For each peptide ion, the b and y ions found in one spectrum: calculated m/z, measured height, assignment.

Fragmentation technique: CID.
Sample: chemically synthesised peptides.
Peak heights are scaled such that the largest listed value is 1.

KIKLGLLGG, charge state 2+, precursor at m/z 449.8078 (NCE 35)
133.0608	0.03 y_2,
242.1863	0.15 b_2,
246.1448	0.15 y_3,
327.2391	0.03 b_6(2+),
359.2289	0.09 y_4,
370.2813	1.00 b_3,
383.7811	0.33 b_7(2+),
385.7604	0.06 y_8(2+),
412.2918	0.18 b_8(2+),
416.2504	0.09 y_5,
483.3653	0.12 b_4,
529.3344	0.15 y_6,
540.3868	0.09 b_5,
653.4709	0.30 b_6,
657.4294	0.73 y_7,
766.5549	0.18 b_7,
770.5134	0.91 y_8

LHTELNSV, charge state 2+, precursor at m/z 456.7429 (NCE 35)
205.1183	0.25 y_2,
251.1503	0.04 b_2,
319.1612	0.12 y_3,
398.2034	1.00 b_7(2+),
400.2009	0.62 y_7(2+),
432.2453	0.08 y_4,
481.2405	0.08 b_4,
594.3246	0.21 b_5,
708.3675	0.38 b_6,
795.3995	0.42 b_7

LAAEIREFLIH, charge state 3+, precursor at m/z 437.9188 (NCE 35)
156.0768	0.02 y_1,
185.1284	0.12 b_2,
256.1656	0.01 b_3,
327.7003	0.01 b_6(2+),
382.2449	0.01 y_3,
385.2082	0.02 b_4,
392.2216	0.01 b_7(2+),
407.7321	0.03 y_6(2+),
464.2742	0.13 y_7(2+),
465.7558	0.01 b_8(2+),
522.2979	0.01 b_9(2+),
528.7955	0.06 y_8(2+),
529.3133	0.03 y_4,
564.3140	1.00 y_9(2+),
578.8398	0.01 b_10(2+),
599.8326	0.54 y_10(2+),
1043.5884	0.01 b_9

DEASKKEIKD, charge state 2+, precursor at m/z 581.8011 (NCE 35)
245.0768	0.06 b_2,
262.1397	0.05 y_2,
375.2238	0.07 y_3,
403.1460	0.02 b_4,
451.2349	0.05 b_8(2+),
459.7664	0.23 y_8(2+),
504.2664	0.12 y_4,
515.2824	1.00 b_9(2+),
524.2877	0.38 y_9(2+),
531.2409	0.05 b_5,
632.3614	0.03 y_5,
659.3359	0.02 b_6,
760.4564	0.01 y_6,
788.3785	0.08 b_7,
847.4883	0.05 y_7,
901.4625	0.12 b_8,
918.5255	0.06 y_8

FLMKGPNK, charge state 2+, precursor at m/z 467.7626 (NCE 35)
147.1128	0.02 y_1,
261.1557	0.28 y_2,
337.6863	0.09 y_6(2+),
358.2085	0.02 y_3,
392.2002	0.03 b_3,
394.7098	0.15 b_7(2+),
415.2299	0.27 y_4,
520.2952	0.02 b_4,
543.3250	0.20 y_5,
577.3167	0.01 b_5,
674.3694	1.00 b_6,
787.4495	0.06 y_7,
788.4124	0.10 b_7

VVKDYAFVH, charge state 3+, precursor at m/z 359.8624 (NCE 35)
156.0768	0.08 y_1,
199.1441	0.09 b_2,
201.6104	0.06 y_3(2+),
237.1290	0.04 y_4(2+),
255.1452	0.06 y_2,
303.1683	0.03 b_5(2+),
318.6606	0.02 y_5(2+),
338.6869	0.17 b_6(2+),
402.2136	0.44 y_3,
440.2216	0.96 y_7(2+),
442.2660	0.02 b_4,
473.2507	0.08 y_4,
489.7558	1.00 y_8(2+),
605.3293	0.04 b_5,
636.3140	0.01 y_5,
676.3665	0.03 b_6,
751.3409	0.04 y_6,
823.4349	0.01 b_7

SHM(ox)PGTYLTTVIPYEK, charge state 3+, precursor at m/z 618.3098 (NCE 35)
372.1336	0.04 b_3,
425.2395	0.02 y_7(2+),
439.2187	0.04 y_3,
452.2051	0.12 b_8(2+),
502.7289	0.11 b_9(2+),
536.2715	0.88 y_4,
627.2555	0.04 b_6,
649.3555	1.00 y_5,
659.3290	0.36 b_12(2+),
748.4240	0.36 y_6,
790.3188	0.07 b_7,
849.4716	0.21 y_7,
853.9084	0.07 b_15(2+),
903.4029	0.11 b_8,
950.5193	0.16 y_8,
1004.4506	0.04 b_9

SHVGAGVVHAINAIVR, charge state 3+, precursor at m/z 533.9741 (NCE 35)
175.1190	0.02 y_1,
225.0982	0.37 b_2,
226.6162	0.04 b_5(2+),
274.1874	0.02 y_2,
304.6612	0.02 b_7(2+),
324.1666	0.26 b_3,
343.2214	0.01 y_6(2+),
354.1954	0.01 b_8(2+),
381.1881	0.03 b_4,
387.2714	0.03 y_3,
422.7249	0.20 b_9(2+),
447.2694	0.25 y_8(2+),
452.2252	0.07 b_5,
458.3085	0.27 y_4,
496.8036	0.12 y_9(2+),
509.2467	0.08 b_6,
514.7855	0.19 b_11(2+),
546.3378	0.03 y_10(2+),
571.8069	0.07 b_12(2+),
572.3515	0.13 y_5,
574.8486	0.15 y_11(2+),
607.3254	0.11 b_13(2+),
608.3151	0.13 b_7,
610.3671	0.13 y_12(2+),
638.8779	0.80 y_13(2+),
663.8675	0.05 b_14(2+),
685.4355	0.22 y_6,
688.4120	1.00 y_14(2+),
707.3835	0.21 b_8,
713.4017	0.06 b_15(2+),
756.4727	0.32 y_7,
756.9415	0.10 y_15(2+),
893.5316	0.12 y_8,
992.6000	0.05 y_9

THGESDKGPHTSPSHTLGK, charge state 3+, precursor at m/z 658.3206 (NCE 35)
204.1343	0.02 y_2,
239.1139	0.16 b_2,
296.1353	0.02 b_3,
317.2183	0.05 y_3,
418.2660	0.02 y_4,
425.1779	0.02 b_4,
523.7361	0.06 b_10(2+),
555.3250	0.02 y_5,
574.2599	0.04 b_11(2+),
609.8149	0.20 y_12(2+),
617.7760	0.04 b_12(2+),
627.2369	0.26 b_6,
642.3569	0.11 y_6,
673.8624	0.51 y_13(2+),
731.3759	0.04 y_14(2+),
739.4097	0.09 y_7,
755.3318	0.05 b_7,
774.8919	0.07 y_15(2+),
778.3478	0.06 b_15(2+),
812.3533	0.01 b_8,
826.4418	0.11 y_8,
828.8717	0.04 b_16(2+),
839.4132	0.04 y_16(2+),
867.9239	1.00 y_17(2+),
885.4137	0.04 b_17(2+),
909.4061	0.03 b_9,
927.4894	0.05 y_9,
1064.5483	0.01 y_10

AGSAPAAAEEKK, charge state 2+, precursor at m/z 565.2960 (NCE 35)
216.0979	0.02 b_3,
275.2078	0.08 y_2,
287.1350	0.07 b_4,
384.1878	0.01 b_5,
404.2504	0.04 y_3,
422.2322	0.38 y_8(2+),
457.7507	0.17 y_9(2+),
492.2433	0.07 b_11(2+),
501.2667	0.23 y_10(2+),
526.2620	0.04 b_7,
529.7775	0.13 y_11(2+),
533.2930	0.12 y_4,
604.3301	0.08 y_5,
675.3672	0.09 y_6,
726.3417	0.03 b_9,
746.4043	0.06 y_7,
843.4570	1.00 y_8,
855.3843	0.07 b_10,
914.4942	0.03 y_9,
983.4792	0.03 b_11,
1001.5262	0.02 y_10

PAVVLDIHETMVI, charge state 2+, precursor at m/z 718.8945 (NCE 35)
231.1703	0.04 y_2,
268.1656	0.03 b_3,
362.2108	0.02 y_3,
367.2340	0.03 b_4,
480.3181	0.05 b_5,
538.2928	0.18 b_10(2+),
585.3154	0.02 y_10(2+),
592.3011	0.03 y_5,
595.3450	0.29 b_6,
603.8130	0.69 b_11(2+),
634.8496	0.03 y_11(2+),
653.3472	1.00 b_12(2+),
670.3682	0.03 y_12(2+),
708.4291	0.03 b_7,
729.3600	0.03 y_6,
842.4440	0.03 y_7,
845.4880	0.02 b_8,
957.4710	0.06 y_8,
974.5306	0.03 b_9,
1070.5551	0.07 y_9,
1075.5782	0.08 b_10,
1169.6234	0.03 y_10,
1206.6188	0.25 b_11,
1268.6919	0.02 y_11,
1305.6871	0.03 b_12

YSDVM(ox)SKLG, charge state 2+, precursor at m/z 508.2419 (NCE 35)
189.1234	0.16 y_2,
251.1026	0.16 b_2,
317.2183	0.05 y_3,
325.6807	0.08 y_6(2+),
366.1296	0.16 b_3,
383.1942	0.08 y_7(2+),
404.2504	0.19 y_4,
414.1838	0.19 b_7(2+),
426.7102	0.32 y_8(2+),
465.1980	0.41 b_4,
470.7259	1.00 b_8(2+),
551.2858	0.30 y_5,
612.2334	0.14 b_5,
650.3542	0.14 y_6,
699.2654	0.14 b_6,
765.3811	0.43 y_7,
827.3604	0.41 b_7,
852.4131	0.11 y_8

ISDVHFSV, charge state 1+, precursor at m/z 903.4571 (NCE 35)
352.1867	0.02 y_3,
489.2456	0.19 y_4,
552.2776	0.31 b_5,
588.3140	0.14 y_5,
699.3461	1.00 b_6,
703.3409	0.03 y_6,
786.3781	0.36 b_7,
790.3730	0.02 y_7

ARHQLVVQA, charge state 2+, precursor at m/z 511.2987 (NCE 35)
218.1135	0.13 y_2,
228.1455	0.16 b_2,
303.6772	0.06 b_5(2+),
317.1819	0.16 y_3,
353.2114	0.24 b_6(2+),
365.2044	0.04 b_3,
397.7296	0.02 y_7(2+),
402.7456	0.38 b_7(2+),
416.2504	0.06 y_4,
466.7749	1.00 b_8(2+),
475.7802	0.06 y_8(2+),
493.2630	0.25 b_4,
529.3344	0.03 y_5,
606.3470	0.21 b_5,
657.3930	0.05 y_6,
705.4155	0.56 b_6,
794.4519	0.04 y_7,
804.4839	0.56 b_7